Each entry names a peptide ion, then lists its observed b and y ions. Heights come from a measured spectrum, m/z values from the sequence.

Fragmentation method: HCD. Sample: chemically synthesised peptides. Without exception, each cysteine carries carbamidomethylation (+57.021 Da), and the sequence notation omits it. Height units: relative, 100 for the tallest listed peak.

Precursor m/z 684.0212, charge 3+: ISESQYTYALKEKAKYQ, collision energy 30
147.0764 <15> <y_1+>, 201.1234 <32> <b_2+>, 310.1397 <19> <y_2+>, 330.1660 <3> <b_3+>, 417.1980 <3> <b_4+>, 438.2347 <9> <y_3+>,
447.7558 <3> <y_7++>, 504.2979 <4> <y_8++>, 509.2718 <9> <y_4+>, 539.8164 <5> <y_9++>, 545.2566 <1> <b_5+>, 621.3481 <10> <y_10++>,
637.3668 <9> <y_5+>, 671.8719 <20> <y_11++>, 753.4036 <38> <y_12++>, 766.4094 <11> <y_6+>, 771.3959 <4> <b_13++>, 817.4329 <16> <y_13++>,
860.9489 <66> <y_14++>, 894.5043 <13> <y_7+>, 925.4702 <49> <y_15++>, 968.9862 <100> <y_16++>, 1007.5884 <7> <y_8+>, 1078.6255 <9> <y_9+>,
1241.6888 <6> <y_10+>, 1342.7366 <5> <y_11+>, 1505.7998 <2> <y_12+>

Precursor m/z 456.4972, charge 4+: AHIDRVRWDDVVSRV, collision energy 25
118.0863 <2> <y_1+>, 209.1033 <22> <b_2+>, 230.6475 <7> <y_4++>, 274.1874 <1> <y_2+>, 283.4998 <1> <b_7+++>, 297.1613 <1> <b_5++>,
322.1874 <1> <b_3+>, 361.2194 <36> <y_3+>, 383.8686 <18> <b_9+++>, 422.2109 <72> <b_10+++>, 424.7461 <1> <b_7++>, 437.2143 <2> <b_4+>,
455.2337 <13> <b_11+++>, 460.2878 <39> <y_4+>, 462.9249 <9> <y_11+++>, 488.2565 <2> <b_12+++>, 501.2672 <8> <y_12+++>, 538.9619 <100> <y_13+++>,
559.3562 <11> <y_5+>, 566.2989 <1> <y_9++>, 575.2993 <3> <b_9++>, 584.6482 <29> <y_14+++>, 615.8331 <2> <y_10++>, 632.8127 <34> <b_10++>,
674.3832 <8> <y_6+>, 682.3469 <26> <b_11++>, 731.8811 <1> <b_12++>

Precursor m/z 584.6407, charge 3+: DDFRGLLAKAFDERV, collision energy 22
274.1874 <3> <y_2+>, 368.6848 <5> <y_6++>, 403.2299 <70> <y_3+>, 409.2138 <1> <b_7++>, 432.7323 <8> <y_7++>, 444.7323 <2> <b_8++>,
468.2509 <5> <y_8++>, 508.7798 <8> <b_9++>, 518.2569 <8> <y_4+>, 524.7929 <1> <y_9++>, 544.2984 <28> <b_10++>, 617.8326 <9> <b_11++>,
665.3253 <18> <y_5+>, 675.3461 <100> <b_12++>, 704.3362 <3> <b_6+>, 736.3624 <26> <y_6+>, 739.8674 <2> <b_13++>, 817.4203 <8> <b_7+>,
864.4574 <2> <y_7+>, 888.4574 <17> <b_8+>, 1016.5524 <4> <b_9+>

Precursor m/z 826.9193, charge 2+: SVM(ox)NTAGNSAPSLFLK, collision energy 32
147.1128 <24> <y_1+>, 187.1077 <24> <b_2+>, 260.1969 <26> <y_2+>, 334.1431 <20> <b_3+>, 407.2653 <25> <y_3+>, 549.2337 <12> <b_5+>,
704.4341 <100> <y_6+>, 775.4713 <26> <y_7+>, 862.5033 <33> <y_8+>, 976.5462 <22> <y_9+>, 1033.5676 <80> <y_10+>, 1104.6047 <75> <y_11+>,
1205.6525 <22> <y_12+>, 1319.6954 <31> <y_13+>

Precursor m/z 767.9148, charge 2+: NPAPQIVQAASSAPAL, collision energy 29
132.1019 <3> <y_1+>, 203.1390 <4> <y_2+>, 212.1030 <8> <b_2+>, 283.1401 <5> <b_3+>, 300.1918 <100> <y_3+>, 371.2289 <7> <y_4+>,
508.2514 <1> <b_5+>, 621.3355 <5> <b_6+>, 720.4039 <8> <b_7+>, 848.4625 <6> <b_8+>, 919.4996 <7> <b_9+>, 990.5367 <6> <b_10+>,
1077.5687 <2> <b_11+>, 1164.6007 <2> <b_12+>, 1235.6378 <9> <b_13+>